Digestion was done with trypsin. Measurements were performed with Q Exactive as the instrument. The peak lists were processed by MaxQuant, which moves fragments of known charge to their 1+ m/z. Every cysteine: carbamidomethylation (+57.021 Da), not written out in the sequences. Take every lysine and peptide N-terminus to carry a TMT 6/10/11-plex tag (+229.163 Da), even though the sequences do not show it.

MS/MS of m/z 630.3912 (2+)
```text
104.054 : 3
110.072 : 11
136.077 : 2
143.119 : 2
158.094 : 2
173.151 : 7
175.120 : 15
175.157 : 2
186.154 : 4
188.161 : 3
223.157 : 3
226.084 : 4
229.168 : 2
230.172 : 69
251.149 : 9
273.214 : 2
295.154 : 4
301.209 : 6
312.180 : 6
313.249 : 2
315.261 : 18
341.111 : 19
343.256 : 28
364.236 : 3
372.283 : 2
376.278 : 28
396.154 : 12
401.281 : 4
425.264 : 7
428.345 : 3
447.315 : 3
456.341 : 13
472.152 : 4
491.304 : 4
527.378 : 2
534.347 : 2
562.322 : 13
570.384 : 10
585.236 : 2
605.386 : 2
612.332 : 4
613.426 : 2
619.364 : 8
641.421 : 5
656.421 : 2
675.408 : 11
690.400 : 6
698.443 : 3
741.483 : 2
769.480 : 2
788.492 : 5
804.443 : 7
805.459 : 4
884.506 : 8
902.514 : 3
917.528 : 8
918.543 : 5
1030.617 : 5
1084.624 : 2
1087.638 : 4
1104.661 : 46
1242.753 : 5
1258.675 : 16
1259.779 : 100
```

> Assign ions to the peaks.
y1 +K: 376.278
y2 +D: 491.304
y4 +GA: 619.364
y5 +A: 690.400
y6 +N: 804.443
y7 +L: 917.528
b1 +L: 343.256
b2 +L: 456.341
b3 +N: 570.384
b4 +A: 641.421
b5 +G: 698.443
b6 +A: 769.480
b7 +D: 884.506
a1: 315.261
a2: 428.345
a4: 613.426
a6: 741.483
p: 1259.779
tag ion: 230.172

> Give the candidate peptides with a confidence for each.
{"LLNAGADK": "confident, 99%"}

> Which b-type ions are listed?
b1, b2, b3, b4, b5, b6 and b7.

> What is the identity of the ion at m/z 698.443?
At m/z 698.443: b5, corresponding to the first 5 residues (LLNAG), charge 1+.

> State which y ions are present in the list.
y1, y2, y4, y5, y6 and y7.

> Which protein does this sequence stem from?
Imidazole glycerol phosphate synthase subunit HisF (hisF, Q0K693), residues 92 to 99.